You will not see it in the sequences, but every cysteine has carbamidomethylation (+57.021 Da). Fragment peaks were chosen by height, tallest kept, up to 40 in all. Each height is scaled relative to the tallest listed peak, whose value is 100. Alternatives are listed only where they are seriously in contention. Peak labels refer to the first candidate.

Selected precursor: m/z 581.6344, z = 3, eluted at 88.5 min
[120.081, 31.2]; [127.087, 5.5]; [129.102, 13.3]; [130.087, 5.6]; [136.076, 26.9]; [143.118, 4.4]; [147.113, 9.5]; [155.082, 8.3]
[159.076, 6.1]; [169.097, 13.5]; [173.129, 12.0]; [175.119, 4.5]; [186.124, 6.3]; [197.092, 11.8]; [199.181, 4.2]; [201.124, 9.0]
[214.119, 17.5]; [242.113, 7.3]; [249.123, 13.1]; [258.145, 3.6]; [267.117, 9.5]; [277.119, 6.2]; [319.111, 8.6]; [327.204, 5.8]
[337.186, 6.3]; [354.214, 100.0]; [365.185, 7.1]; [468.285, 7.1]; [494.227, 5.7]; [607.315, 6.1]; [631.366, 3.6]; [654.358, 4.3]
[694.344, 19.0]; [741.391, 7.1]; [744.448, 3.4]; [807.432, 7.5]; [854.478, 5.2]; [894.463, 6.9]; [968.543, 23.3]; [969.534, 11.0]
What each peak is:
* 129.102 = y1-H2O
* 130.087 = y1-NH3
* 136.076 = imm. Y
* 147.113 = y1
* 365.185 = y3
* 494.227 = y4
* 607.315 = y5
* 694.344 = y6
* 807.432 = y7
* 894.463 = y8
Possible identities:
* IKDELSYSLSLESMK | 99%
PTMs: none | Cleavages seen: 7 of 14 | Taxon: Helicobacter pylori | Stretches of unproven order: I1-Y7, S13-M14

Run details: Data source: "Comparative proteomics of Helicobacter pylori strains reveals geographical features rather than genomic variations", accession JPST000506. Recorded for this sample: organism: Helicobacter pylori. The digesting enzyme was trypsin.